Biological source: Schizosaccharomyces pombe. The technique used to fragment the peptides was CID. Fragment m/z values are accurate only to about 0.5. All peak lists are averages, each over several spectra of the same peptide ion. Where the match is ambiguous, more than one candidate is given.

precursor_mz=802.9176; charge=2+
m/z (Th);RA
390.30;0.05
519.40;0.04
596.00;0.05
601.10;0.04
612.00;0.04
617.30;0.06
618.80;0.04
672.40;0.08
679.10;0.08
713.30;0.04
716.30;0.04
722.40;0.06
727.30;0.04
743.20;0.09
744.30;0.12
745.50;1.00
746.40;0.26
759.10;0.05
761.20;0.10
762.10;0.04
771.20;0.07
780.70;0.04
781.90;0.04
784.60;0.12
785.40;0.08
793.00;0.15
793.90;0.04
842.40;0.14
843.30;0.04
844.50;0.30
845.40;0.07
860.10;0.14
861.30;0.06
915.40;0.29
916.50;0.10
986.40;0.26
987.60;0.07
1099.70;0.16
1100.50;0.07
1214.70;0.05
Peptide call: FTAADLAAVPEESRK, confident
PTMs: none; Theoretical neutral mass: 1603.8206 Da; Explained intensity: 73%; Cleavages seen: 9 of 14; Taxon: Schizosaccharomyces pombe; Order not fixed by the main ion series: F1-T2, P10-E11, S13-K15
Fragment assignments:
390.30  y3
519.40  y4
745.50  y6
844.50  y7
915.40  y8
986.40  y9
1099.70  y10
1214.70  y11
679.10  y13++
761.20  b8
727.30  y6-H2O
601.10  b6-H2O
672.40  b7-H2O
743.20  b8-H2O
842.40  b9-H2O
746.40  y6 13C
762.10  b8 13C
843.30  b9-H2O 13C
845.40  y7 13C
916.50  y8 13C
987.60  y9 13C
1100.50  y10 13C